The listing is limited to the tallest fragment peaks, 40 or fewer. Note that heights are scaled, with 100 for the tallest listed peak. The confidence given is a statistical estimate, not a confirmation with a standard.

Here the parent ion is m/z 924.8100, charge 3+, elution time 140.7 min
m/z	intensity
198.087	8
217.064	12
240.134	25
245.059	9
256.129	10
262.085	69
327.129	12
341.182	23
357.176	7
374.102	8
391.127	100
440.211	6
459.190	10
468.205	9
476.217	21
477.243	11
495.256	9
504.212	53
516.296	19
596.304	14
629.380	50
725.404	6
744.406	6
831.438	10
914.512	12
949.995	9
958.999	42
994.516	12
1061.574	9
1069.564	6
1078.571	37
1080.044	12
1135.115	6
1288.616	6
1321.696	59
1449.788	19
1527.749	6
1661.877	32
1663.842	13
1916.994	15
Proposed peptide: M(+15.99)NEIIPAAPGTPDKPYFGIDIPLMR [99%]
Mods: oxidation on M1
Elemental formula: C126H198N30O36S2
Calculated mass: 2771.4026 Da
Error: +2.0 ppm
Bonds covered: 14 of 24
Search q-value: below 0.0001
Precursor neutral mass: 2771.408 Da
Stretches of unproven order: M1-N2, P6-A7, P9-T11, P12-D13, P15-Y16, G18-I19, P22-R25
Peak identities: 516.296 y4+; 629.380 y5+; 744.406 y6+; 914.512 y8+; 1061.574 y9+; 1321.696 y11+; 1449.788 y12+; 725.404 y12++; 1661.877 y14+; 831.438 y14++; 1916.994 y17+; 958.999 y17++; 994.516 y18++; 1078.571 y20++; 1135.115 y21++; 262.085 b2+; 391.127 b3+; 504.212 b4+; 949.995 y17-H2O++; 1069.564 y20-H2O++; 198.087 b2-CH4SO+; 245.059 b2-NH3+; 327.129 b3-CH4SO+; 374.102 b3-NH3+; 440.211 b4-CH4SO+; 476.217 a4+; 240.134 internal-PAA; 256.129 internal-PGT; 341.182 internal-PDK; 357.176 internal-NEI; 468.205 internal-PGTPD; 495.256 internal-PAAPGT; 596.304 internal-PGTPDK

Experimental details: Sample: Cupriavidus metallidurans CH34. Conditions of this sample: medium: Tris-buffered mineral salt medium with sodium gluconate. Protease: trypsin. Acquisition: HCD on Orbitrap Exploris 480.